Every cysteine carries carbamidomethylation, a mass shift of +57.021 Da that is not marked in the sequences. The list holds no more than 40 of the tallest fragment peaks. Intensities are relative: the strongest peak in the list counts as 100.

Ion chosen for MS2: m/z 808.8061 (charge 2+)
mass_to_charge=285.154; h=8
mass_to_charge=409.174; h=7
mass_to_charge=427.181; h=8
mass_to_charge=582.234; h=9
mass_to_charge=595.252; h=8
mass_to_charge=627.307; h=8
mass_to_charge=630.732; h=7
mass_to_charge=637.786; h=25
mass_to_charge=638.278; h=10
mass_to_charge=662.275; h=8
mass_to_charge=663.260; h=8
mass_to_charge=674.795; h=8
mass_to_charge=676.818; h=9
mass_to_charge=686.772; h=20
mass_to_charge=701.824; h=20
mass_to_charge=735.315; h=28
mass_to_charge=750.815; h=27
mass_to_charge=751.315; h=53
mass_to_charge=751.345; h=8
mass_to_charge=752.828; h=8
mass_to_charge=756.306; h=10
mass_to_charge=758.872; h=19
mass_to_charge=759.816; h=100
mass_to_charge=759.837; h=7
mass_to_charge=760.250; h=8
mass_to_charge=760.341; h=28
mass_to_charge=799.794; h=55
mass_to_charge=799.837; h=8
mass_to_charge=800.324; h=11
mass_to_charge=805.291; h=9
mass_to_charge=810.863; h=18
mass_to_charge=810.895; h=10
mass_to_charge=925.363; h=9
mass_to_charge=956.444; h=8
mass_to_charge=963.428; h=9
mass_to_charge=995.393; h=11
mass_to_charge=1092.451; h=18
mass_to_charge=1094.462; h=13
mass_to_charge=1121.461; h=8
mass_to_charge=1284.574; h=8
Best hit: EDLS[+79.9663]PAFDHS[+79.9663]PNK - 90%
Modified residues: phosphorylation on S4 and phosphorylation on S10 | Molecular formula: C63H95N17O29P2 | Calculated monoisotopic mass: 1615.5957 Da | Intensity explained: 38% | Measured neutral mass: 1615.598 Da | Order not fixed by the main ion series: E1-D2, L3-S4, A6-D8, H9-K13
Peak annotations:
427.18,b4-H3PO4
637.79,y11-H3PO4(2+)
662.28,y5
686.77,y11(2+)
759.82,precursor-H3PO4(2+)
799.79,precursor-H2O(2+)
995.39,y8
1092.45,y9

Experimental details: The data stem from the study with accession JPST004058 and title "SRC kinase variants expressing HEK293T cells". The biological source of the sample is Homo sapiens. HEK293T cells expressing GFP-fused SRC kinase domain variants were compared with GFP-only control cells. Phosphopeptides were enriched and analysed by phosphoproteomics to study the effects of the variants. Experimental condition: strain: HEK293T; material: cell lysate; extract: TiO2 phosphopeptide enrichment. Digest: trypsin.